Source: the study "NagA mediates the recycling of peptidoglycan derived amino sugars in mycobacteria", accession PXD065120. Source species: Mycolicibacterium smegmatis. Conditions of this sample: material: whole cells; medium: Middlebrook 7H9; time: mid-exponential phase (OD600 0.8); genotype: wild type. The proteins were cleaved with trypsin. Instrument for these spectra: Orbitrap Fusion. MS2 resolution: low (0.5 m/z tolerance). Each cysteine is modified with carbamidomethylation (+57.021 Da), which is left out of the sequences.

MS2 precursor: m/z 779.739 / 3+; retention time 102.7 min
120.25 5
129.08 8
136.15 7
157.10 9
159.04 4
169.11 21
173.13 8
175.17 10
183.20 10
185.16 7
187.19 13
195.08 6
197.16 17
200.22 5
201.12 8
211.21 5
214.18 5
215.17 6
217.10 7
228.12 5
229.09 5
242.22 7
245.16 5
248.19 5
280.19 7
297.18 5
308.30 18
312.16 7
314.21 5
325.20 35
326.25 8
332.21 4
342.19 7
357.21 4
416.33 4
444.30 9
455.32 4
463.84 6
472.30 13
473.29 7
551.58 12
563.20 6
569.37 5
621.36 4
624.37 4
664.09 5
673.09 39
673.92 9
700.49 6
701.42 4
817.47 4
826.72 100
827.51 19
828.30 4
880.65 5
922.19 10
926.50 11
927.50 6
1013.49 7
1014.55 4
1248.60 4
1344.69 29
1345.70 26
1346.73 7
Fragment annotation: 175.17: y1+, 173.13: y3++, 416.33: y4+, 563.20: y5+, 700.49: y6+, 926.50: y8+, 463.84: y8++, 624.37: y11++, 1344.69: y12+, 673.09: y12++, 826.72: y15++, 551.58: y15+++, 215.17: b2+, 312.16: b3+, 880.65: b8+, 157.10: y1-H2O+, 228.12: y2-H2O+, 229.09: y2-NH3+, 197.16: b2-H2O+, 187.19: a2+, 120.25: Imm-F, 927.50: y8+ isotope, 1345.70: y12+ isotope
Top hit: DVPVQFPPIPSFSPEHFAVAR
Conf.: very strong, 99%
Lower-ranked matches: none close
Modified residues: none
Molecular formula: C111H161N27O29
Matched intensity: 51%
Bonds covered: 12 of 20
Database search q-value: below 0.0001
Protein: Peptide chain release factor 3 (prfC, I7F834)
Taxon: Mycolicibacterium smegmatis
Measured neutral mass: 2336.195 Da